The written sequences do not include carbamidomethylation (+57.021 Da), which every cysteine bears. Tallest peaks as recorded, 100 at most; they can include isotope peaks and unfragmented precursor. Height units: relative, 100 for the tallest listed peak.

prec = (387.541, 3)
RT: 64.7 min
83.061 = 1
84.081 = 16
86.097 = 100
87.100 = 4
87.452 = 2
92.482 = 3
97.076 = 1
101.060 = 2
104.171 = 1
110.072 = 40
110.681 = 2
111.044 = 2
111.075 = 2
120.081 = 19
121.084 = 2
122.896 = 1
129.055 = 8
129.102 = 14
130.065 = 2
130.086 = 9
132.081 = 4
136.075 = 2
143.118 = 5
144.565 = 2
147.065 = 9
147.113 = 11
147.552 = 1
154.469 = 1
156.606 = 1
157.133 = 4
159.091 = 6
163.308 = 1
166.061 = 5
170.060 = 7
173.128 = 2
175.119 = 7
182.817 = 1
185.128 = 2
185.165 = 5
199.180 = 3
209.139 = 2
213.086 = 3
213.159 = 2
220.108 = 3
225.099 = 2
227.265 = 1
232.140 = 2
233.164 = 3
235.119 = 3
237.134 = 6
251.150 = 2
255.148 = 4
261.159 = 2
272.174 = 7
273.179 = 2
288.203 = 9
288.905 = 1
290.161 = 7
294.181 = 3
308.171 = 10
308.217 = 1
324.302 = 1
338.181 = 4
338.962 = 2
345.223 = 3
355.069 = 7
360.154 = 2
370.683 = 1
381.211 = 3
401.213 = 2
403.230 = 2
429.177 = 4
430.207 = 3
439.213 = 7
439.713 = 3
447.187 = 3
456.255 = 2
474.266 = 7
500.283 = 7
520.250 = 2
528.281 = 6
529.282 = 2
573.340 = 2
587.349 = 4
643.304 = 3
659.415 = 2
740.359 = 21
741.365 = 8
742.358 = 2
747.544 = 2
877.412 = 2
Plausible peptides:
  IAVHPDFSFK 99%
Modified residues: none
Monoisotopic mass: 1159.6026 Da
Explained intensity: 62%
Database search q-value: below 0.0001
Organism: Dicentrarchus labrax
Peak identities: 84.081 -> immonium K-NH3; 86.097 -> immonium L/I; 87.100 -> immonium L/I 13C; 110.072 -> immonium H; 111.075 -> immonium H 13C; 120.081 -> immonium F; 121.084 -> immonium F 13C; 129.102 -> y1-H2O; 130.086 -> y1-NH3; 147.113 -> y1; 157.133 -> a2; 185.128 -> b2; 209.139 -> int VH-CO; 213.086 -> int PD; 235.119 -> int HP; 237.134 -> int VH; 294.181 -> y2; 308.171 -> int AVH; 360.154 -> int PDF; 370.683 -> y6(2+); 381.211 -> y3; 430.207 -> y7-H2O(2+); 439.213 -> y7(2+); 439.713 -> y7(2+) 13C; 447.187 -> int PDFS; 528.281 -> y4; 529.282 -> y4 13C; 643.304 -> y5; 740.359 -> y6; 741.365 -> y6 13C; 877.412 -> y7

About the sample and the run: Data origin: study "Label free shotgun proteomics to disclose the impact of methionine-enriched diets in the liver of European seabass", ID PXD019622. The sample comes from Dicentrarchus labrax. Sample details: material: liver; time: 85 days of feeding. Digestion protease: trypsin. Spectrometer: Q Exactive.